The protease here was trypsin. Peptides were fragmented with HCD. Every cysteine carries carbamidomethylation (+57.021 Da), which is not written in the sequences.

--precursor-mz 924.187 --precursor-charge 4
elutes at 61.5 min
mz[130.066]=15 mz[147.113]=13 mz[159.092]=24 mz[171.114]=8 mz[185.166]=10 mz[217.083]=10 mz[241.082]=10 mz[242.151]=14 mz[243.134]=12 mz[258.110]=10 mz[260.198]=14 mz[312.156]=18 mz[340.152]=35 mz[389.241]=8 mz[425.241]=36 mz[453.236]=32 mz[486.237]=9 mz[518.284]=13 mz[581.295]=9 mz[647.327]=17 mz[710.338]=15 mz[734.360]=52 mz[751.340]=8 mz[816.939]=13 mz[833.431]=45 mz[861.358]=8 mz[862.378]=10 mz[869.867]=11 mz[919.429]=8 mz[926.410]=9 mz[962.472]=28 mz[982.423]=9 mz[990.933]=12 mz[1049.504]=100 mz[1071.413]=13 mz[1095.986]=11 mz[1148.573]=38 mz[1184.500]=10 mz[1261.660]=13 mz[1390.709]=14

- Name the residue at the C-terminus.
  K (lysine).

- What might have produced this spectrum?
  {"(pyro)-QEVIQEEEEIIHEDNEWGIELVSEVSEEELK": "99%"}

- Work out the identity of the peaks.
  147.113: y1 | 159.092: immonium W | 171.114: int GI | 217.083: int SE | 241.082: b2 | 242.151: int IQ | 243.134: int EI | 258.110: int QE | 260.198: y2 | 312.156: a3 | 340.152: b3 | 389.241: y3 | 425.241: a4 | 453.236: b4 | 486.237: int EWGI | 518.284: y4 | 581.295: b5 | 647.327: y5 | 710.338: b6 | 734.360: y6 | 833.431: y7 | 962.472: y8 | 1049.504: y9 | 1095.986: b18²⁺ | 1148.573: y10 | 1261.660: y11 | 1390.709: y12

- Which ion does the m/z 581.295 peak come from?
  That peak, m/z 581.295, is b5: the first 5 residues (QEVIQ), charge 1+.